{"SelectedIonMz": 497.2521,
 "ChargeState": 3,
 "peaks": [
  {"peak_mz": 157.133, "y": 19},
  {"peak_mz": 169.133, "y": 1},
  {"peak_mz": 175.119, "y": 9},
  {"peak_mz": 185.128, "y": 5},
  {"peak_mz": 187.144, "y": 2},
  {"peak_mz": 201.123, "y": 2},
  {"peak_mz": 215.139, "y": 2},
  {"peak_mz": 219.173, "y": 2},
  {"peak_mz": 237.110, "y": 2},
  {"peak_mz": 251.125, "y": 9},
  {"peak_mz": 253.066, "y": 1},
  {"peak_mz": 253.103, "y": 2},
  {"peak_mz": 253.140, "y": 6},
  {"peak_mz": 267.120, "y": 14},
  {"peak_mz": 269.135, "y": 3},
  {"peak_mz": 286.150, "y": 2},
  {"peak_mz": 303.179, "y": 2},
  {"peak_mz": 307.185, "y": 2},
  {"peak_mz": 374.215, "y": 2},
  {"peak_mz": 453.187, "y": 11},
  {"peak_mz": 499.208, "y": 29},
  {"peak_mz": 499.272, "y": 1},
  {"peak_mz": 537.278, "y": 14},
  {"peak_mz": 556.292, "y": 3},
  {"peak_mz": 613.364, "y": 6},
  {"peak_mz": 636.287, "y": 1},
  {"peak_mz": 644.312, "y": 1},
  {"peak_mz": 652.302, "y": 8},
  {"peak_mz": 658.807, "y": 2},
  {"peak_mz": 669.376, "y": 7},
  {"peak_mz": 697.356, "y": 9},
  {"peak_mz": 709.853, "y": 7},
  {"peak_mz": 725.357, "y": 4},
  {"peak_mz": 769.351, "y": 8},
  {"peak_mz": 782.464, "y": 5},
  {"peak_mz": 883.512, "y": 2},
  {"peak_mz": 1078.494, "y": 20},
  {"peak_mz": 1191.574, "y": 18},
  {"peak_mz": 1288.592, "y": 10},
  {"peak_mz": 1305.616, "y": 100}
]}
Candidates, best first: unknown

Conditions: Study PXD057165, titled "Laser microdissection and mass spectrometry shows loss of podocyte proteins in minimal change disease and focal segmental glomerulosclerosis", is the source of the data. Sampled organism(s): Homo sapiens. The digestion used trypsin. Acquisition was done on Q Exactive.